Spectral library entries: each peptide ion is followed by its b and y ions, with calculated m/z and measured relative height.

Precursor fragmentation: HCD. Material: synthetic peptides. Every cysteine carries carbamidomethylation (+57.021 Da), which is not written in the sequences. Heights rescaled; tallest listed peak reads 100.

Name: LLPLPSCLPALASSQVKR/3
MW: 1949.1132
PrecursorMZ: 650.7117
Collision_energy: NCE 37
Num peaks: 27
175.119 11 y1
227.175 16 b2
303.214 3 y2
309.190 2 y5²⁺
324.228 6 b3
352.706 4 y6²⁺
388.225 3 y7²⁺
402.282 3 y3
444.767 3 y8²⁺
480.285 3 y9²⁺
528.812 23 y10²⁺
530.341 3 y4
585.354 4 y11²⁺
617.373 10 y5
665.369 4 y12²⁺
704.405 22 y6
708.885 7 y13²⁺
757.411 25 y14²⁺
775.442 30 y7
813.953 2 y15²⁺
888.526 12 y8
959.563 8 y9
1056.616 100 y10
1169.700 9 y11
1329.731 4 y12
1416.763 4 y13
1513.816 5 y14

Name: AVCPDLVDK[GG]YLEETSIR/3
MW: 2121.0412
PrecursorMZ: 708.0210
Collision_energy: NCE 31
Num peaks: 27
171.113 27 b2
175.119 13 y1
288.203 5 y2
331.143 37 b3
375.235 12 y3
424.230 2 y7²⁺
476.283 25 y4
505.761 2 y8²⁺
556.774 1 b9²⁺
605.325 42 y5
626.830 7 y9²⁺
656.307 6 b6
684.344 9 y10²⁺
733.878 8 y11²⁺
734.368 92 y6
755.376 3 b7
790.420 7 y12²⁺
847.452 60 y7
847.933 5 y13²⁺
870.403 2 b8
896.460 100 y14²⁺
976.475 33 y15²⁺
1010.515 44 y8
1112.541 2 b9
1252.653 13 y9
1367.680 23 y10
1466.749 9 y11

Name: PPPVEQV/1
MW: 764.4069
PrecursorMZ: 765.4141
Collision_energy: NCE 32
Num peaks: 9
195.113 9 b2
246.145 2 y2
375.187 3 y3
391.234 11 b4
474.256 2 y4
520.277 13 b5
571.309 17 y5
648.335 6 b6
668.361 100 y6

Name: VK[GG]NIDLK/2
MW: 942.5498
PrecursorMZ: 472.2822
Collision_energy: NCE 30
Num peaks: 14
147.113 46 y1
260.197 100 y2
342.214 14 b2
342.687 3 b5²⁺
375.224 18 y3
399.229 2 b6²⁺
422.748 12 y6²⁺
456.257 12 b3
488.308 9 y4
569.341 7 b4
602.351 66 y5
684.367 36 b5
797.452 6 b6
844.489 38 y6

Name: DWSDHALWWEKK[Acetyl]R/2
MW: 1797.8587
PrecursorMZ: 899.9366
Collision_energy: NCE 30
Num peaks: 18
175.119 24 y1
302.114 9 b2
345.224 10 y2
473.319 27 y3
602.362 21 y4
641.231 34 b5
648.354 100 y9²⁺
705.867 23 y10²⁺
712.269 58 b6
749.383 41 y11²⁺
788.441 69 y5
825.353 40 b7
842.423 94 y12²⁺
974.521 91 y6
1011.432 21 b8
1087.605 77 y7
1158.642 59 y8
1295.701 11 y9

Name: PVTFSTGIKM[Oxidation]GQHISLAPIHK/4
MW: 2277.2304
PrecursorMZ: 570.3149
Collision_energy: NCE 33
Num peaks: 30
147.113 44 y1
197.128 58 b2
284.172 44 y2
298.176 15 b3
445.245 3 b4
467.571 20 b13³⁺
494.309 46 y4
505.266 4 b14³⁺
508.306 2 y9²⁺
532.277 5 b5
534.277 15 b15³⁺
549.312 3 y15³⁺
565.346 23 y5
595.650 8 b17³⁺
612.005 10 y17³⁺
632.324 3 b12²⁺
661.028 10 y18³⁺
674.364 19 y12²⁺
678.430 18 y6
690.346 9 b7
694.710 43 y19³⁺
700.853 18 b13²⁺
727.733 10 y20³⁺
738.411 16 y13²⁺
765.462 100 y7
823.464 10 y15²⁺
873.988 8 y16²⁺
878.546 17 y8
892.972 14 b17²⁺
917.504 21 y17²⁺

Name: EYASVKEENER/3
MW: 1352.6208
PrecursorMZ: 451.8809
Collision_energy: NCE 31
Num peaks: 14
175.119 17 y1
293.113 1 b2
304.162 5 y2
402.696 73 y6²⁺
418.204 17 y3
452.230 22 y7²⁺
495.746 51 y8²⁺
531.265 50 y9²⁺
547.247 32 y4
612.796 3 y10²⁺
676.290 100 y5
804.385 58 y6
903.453 7 y7
990.485 2 y8

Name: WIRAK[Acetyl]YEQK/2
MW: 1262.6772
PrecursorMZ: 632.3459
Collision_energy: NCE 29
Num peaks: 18
147.113 26 y1
275.171 29 y2
300.171 1 b2
349.211 3 b5²⁺
404.214 5 y3
430.742 3 b6²⁺
456.272 7 b3
495.264 13 b7²⁺
527.309 2 b4
539.306 2 y8²⁺
559.293 6 b8²⁺
567.277 6 y4
697.414 23 b5
808.420 8 y6
860.478 32 b6
964.521 7 y7
989.520 100 b7
1117.579 36 b8

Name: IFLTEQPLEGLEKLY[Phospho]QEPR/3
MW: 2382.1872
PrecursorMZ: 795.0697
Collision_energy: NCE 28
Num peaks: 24
261.160 72 b2
272.172 21 y2
374.244 11 b3
401.214 1 y3
475.292 5 b4
529.273 3 y4
604.334 1 b5
656.818 8 y10²⁺
721.340 4 y11²⁺
732.393 3 b6
772.303 7 y5
777.882 6 y12²⁺
826.408 100 y13²⁺
885.387 6 y6
890.438 8 y14²⁺
954.959 27 y15²⁺
1005.483 89 y16²⁺
1062.025 87 y17²⁺
1135.559 17 y18²⁺
1142.524 3 y8
1312.630 8 y10
1441.672 1 y11
1554.756 1 y12
1651.809 5 y13

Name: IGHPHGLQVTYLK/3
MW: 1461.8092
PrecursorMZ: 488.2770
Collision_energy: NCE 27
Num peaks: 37
147.113 25 y1
171.113 11 b2
260.197 12 y2
262.658 2 y4²⁺
271.645 11 b5²⁺
300.156 15 b6²⁺
308.172 28 b3
312.192 1 y5²⁺
356.698 19 b7²⁺
376.221 5 y6²⁺
405.224 3 b4
420.727 41 b8²⁺
423.260 8 y3
432.763 1 y7²⁺
461.274 2 y8²⁺
470.262 11 b9²⁺
520.785 16 b10²⁺
524.308 30 y4
529.803 15 y9²⁺
542.283 10 b5
578.330 74 y10²⁺
599.305 13 b6
602.317 11 b11²⁺
623.376 36 y5
646.859 13 y11²⁺
658.859 2 b12²⁺
675.370 100 y12²⁺
712.389 13 b7
751.435 32 y6
840.448 8 b8
864.519 3 y7
921.540 17 y8
939.516 2 b9
1040.564 2 b10
1058.599 7 y9
1155.652 18 y10
1203.627 3 b11

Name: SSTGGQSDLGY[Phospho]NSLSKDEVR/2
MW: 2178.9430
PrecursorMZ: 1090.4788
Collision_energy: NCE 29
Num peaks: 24
175.119 40 y1
274.187 47 y2
403.230 56 y3
518.257 46 y4
605.253 15 b7
646.352 29 y5
720.279 48 b8
733.384 73 y6
831.872 20 y14²⁺
833.364 7 b9
846.468 17 y7
895.901 5 y15²⁺
924.412 39 y16²⁺
933.500 39 y8
952.923 54 y17²⁺
1003.447 71 y18²⁺
1047.543 44 y9
1133.415 8 b11
1290.573 21 y10
1347.594 100 y11
1460.678 64 y12
1575.705 26 y13
1662.737 38 y14
1777.728 18 b17